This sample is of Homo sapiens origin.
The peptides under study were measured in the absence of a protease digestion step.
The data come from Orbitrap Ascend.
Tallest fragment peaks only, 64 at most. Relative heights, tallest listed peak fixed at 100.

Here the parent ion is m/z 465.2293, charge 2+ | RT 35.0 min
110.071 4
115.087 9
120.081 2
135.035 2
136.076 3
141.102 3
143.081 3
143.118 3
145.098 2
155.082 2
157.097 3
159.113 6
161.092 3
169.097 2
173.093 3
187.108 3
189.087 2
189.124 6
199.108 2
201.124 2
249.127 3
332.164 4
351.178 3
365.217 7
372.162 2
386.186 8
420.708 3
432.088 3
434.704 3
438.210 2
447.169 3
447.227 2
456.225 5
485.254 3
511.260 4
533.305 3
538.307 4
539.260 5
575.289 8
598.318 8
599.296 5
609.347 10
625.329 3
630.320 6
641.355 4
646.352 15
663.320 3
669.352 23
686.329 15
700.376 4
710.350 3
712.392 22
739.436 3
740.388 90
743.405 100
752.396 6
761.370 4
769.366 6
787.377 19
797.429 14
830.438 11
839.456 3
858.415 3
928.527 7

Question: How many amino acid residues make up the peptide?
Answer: Its length is 9 residues.

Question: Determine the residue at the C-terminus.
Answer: V (valine).

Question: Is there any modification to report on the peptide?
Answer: No, none to report.

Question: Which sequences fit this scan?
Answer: {"AATSNVHMV": 0.99}

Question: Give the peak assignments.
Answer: Imm-H at 110.07; a2 at 115.09; b2 at 143.08; y2 at 249.13; b7-18(2+) at 332.16; y3 at 386.19; y8-18(2+) at 420.71; prec-18(2+) at 456.23; y4 at 485.25; y5 at 599.30; b7-18 at 663.32; y6 at 686.33; y7-18 at 769.37; y7 at 787.38; y8 at 858.42

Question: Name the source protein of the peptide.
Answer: KN motif and ankyrin repeat domain-containing protein 2 (KANK2, Q63ZY3), residues 394 to 402.

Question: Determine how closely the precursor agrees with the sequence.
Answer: Since the calculated m/z is 465.2291, the error works out to +0.4 ppm.

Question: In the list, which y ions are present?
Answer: y2, y3, y4, y5, y6, y7 and y8.

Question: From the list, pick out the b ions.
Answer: b2.